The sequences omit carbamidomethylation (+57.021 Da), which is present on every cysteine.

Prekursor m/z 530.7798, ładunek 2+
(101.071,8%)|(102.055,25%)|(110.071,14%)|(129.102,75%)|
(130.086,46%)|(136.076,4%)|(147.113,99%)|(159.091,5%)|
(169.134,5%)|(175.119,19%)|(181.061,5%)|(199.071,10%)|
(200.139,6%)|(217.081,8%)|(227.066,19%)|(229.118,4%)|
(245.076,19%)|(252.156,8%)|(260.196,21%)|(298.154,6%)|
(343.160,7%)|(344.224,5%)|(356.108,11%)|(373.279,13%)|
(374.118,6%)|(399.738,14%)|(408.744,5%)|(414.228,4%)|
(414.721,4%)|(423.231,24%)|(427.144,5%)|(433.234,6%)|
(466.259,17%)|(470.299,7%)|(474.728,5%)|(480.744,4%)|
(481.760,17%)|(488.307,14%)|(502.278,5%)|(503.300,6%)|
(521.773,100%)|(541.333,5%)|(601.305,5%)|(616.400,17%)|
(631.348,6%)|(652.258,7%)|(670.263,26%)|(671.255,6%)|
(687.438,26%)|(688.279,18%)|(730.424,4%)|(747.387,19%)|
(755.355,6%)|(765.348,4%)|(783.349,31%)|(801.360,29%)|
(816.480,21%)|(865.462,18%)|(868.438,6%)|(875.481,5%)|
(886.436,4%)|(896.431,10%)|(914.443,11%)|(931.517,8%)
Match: EDEARSLLK (confidence 0.90)
Monoisotopic mass: 1059.5560 Da
Precursor mass error: -10.4 ppm
Bonds covered: 7 of 8
Interpreted peaks:
ion	m/z
a1	102.055
y1-H2O	129.102
y1-NH3	130.086
y1	147.113
a2	217.081
b2-H2O	227.066
b2	245.076
y2	260.196
y6++	344.224
b3-H2O	356.108
y3	373.279
b3	374.118
y7-H2O++	399.738
y7++	408.744
b4-H2O	427.144
y8++	466.259
int(RSLL)	470.299
parent-H2O++	521.773
y5	616.400
b6-H2O	670.263
b6-NH3	671.255
y6	687.438
b6	688.279
b7-H2O	783.349
b7	801.360
y7	816.480
b8-H2O	896.431
b8	914.443
y8	931.517

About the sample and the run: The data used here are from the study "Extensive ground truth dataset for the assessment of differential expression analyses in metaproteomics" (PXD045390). Proteins were subjected to digestion with trypsin. Precursors were fragmented using HCD; instrument: Orbitrap Exploris 480.